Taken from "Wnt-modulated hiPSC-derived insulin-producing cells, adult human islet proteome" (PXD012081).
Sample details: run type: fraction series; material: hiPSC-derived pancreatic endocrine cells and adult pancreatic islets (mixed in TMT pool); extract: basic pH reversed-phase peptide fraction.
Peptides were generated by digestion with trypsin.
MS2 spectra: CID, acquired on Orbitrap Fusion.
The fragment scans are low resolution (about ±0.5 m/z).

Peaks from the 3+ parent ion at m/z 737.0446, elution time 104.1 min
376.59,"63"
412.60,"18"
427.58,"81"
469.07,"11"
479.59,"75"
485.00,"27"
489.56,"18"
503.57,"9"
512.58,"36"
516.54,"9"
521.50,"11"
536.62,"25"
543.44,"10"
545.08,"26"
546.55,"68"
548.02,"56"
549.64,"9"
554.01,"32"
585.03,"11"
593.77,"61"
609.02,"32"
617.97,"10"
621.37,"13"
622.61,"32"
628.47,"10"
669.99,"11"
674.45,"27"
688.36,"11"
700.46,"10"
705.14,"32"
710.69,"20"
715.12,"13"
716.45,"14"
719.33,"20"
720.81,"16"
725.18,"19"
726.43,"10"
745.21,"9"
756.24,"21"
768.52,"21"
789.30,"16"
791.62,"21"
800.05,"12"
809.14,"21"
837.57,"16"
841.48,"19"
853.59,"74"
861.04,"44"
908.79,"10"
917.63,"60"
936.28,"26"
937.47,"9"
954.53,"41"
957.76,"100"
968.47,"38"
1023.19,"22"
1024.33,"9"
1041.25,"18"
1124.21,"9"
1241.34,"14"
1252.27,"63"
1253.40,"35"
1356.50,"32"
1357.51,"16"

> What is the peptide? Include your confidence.
1. [TMT6plex]-EWEDFSTQPDAQGLK[TMT6plex] 99%

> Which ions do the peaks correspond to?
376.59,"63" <y1+>
412.60,"18" <none>
427.58,"81" <none>
469.07,"11" <none>
479.59,"75" <y7++>
485.00,"27" <none>
489.56,"18" <y2+>
503.57,"9" <none>
512.58,"36" <none>
516.54,"9" <none>
521.50,"11" <none>
536.62,"25" <none>
543.44,"10" <y8++>
545.08,"26" <none>
546.55,"68" <y3+>
548.02,"56" <none>
549.64,"9" <none>
554.01,"32" <b7-H2O++>
585.03,"11" <none>
593.77,"61" <y9++>
609.02,"32" <none>
617.97,"10" <b8-H2O++>
621.37,"13" <none>
622.61,"32" <none>
628.47,"10" <none>
669.99,"11" <none>
674.45,"27" <y4+ or b3+>
688.36,"11" <none>
700.46,"10" <none>
705.14,"32" <none>
710.69,"20" <none>
715.12,"13" <none>
716.45,"14" <none>
719.33,"20" <none>
720.81,"16" <none>
725.18,"19" <none>
726.43,"10" <none>
745.21,"9" <none>
756.24,"21" <none>
768.52,"21" <y12++ or b11++>
789.30,"16" <b4+>
791.62,"21" <none>
800.05,"12" <none>
809.14,"21" <none>
837.57,"16" <none>
841.48,"19" <none>
853.59,"74" <none>
861.04,"44" <b13++>
908.79,"10" <none>
917.63,"60" <b14++>
936.28,"26" <none>
937.47,"9" <none>
954.53,"41" <none>
957.76,"100" <y7+>
968.47,"38" <none>
1023.19,"22" <none>
1024.33,"9" <none>
1041.25,"18" <none>
1124.21,"9" <none>
1241.34,"14" <none>
1252.27,"63" <none>
1253.40,"35" <none>
1356.50,"32" <none>
1357.51,"16" <none>

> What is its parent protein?
Protein angel homolog 1 (ANGEL1, Q9UNK9), residues 222 to 236.

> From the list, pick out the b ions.
b4, b13 and b14.

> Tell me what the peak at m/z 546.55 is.
mz=546.55; ion=y3+; description=the last 3 residues (GLK), charge 1+